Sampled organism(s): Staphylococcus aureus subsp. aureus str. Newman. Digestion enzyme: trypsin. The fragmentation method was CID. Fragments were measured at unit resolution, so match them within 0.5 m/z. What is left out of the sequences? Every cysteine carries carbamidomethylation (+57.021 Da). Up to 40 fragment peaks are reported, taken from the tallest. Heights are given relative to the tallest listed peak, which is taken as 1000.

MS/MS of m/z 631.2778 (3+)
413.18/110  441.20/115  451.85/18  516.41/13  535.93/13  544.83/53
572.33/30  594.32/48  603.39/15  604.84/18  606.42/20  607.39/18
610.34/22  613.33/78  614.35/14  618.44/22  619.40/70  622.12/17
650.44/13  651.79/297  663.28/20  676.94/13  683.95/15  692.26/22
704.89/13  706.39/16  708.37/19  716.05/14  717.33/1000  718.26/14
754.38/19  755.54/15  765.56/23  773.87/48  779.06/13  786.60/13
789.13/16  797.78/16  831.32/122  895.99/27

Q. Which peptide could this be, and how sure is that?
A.
* ETDIMDVWFDSGSSHR[Label:13C(6)15N(4)]	99%

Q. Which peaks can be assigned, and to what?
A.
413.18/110[?]  441.20/115[b4-H2O]  451.85/18[?]  516.41/13[?]  535.93/13[?]  544.83/53[y9++]
572.33/30[b5-H2O]  594.32/48[y10++]  603.39/15[?]  604.84/18[?]  606.42/20[?]  607.39/18[?]
610.34/22[?]  613.33/78[?]  614.35/14[?]  618.44/22[?]  619.40/70[?]  622.12/17[?]
650.44/13[?]  651.79/297[y11++]  663.28/20[?]  676.94/13[?]  683.95/15[?]  692.26/22[?]
704.89/13[?]  706.39/16[?]  708.37/19[?]  716.05/14[?]  717.33/1000[y12++]  718.26/14[?]
754.38/19[?]  755.54/15[?]  765.56/23[?]  773.87/48[y13++]  779.06/13[?]  786.60/13[?]
789.13/16[?]  797.78/16[?]  831.32/122[y14++]  895.99/27[?]

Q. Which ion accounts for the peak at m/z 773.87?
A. That's y13++ at m/z 773.87, in other words the last 13 residues (IMDVWFDSGSSHR), charge 2+.

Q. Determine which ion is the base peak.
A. For m/z 717.33, the assignment is y12++: the last 12 residues (MDVWFDSGSSHR), charge 2+.

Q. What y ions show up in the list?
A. y9, y10, y11, y12, y13 and y14.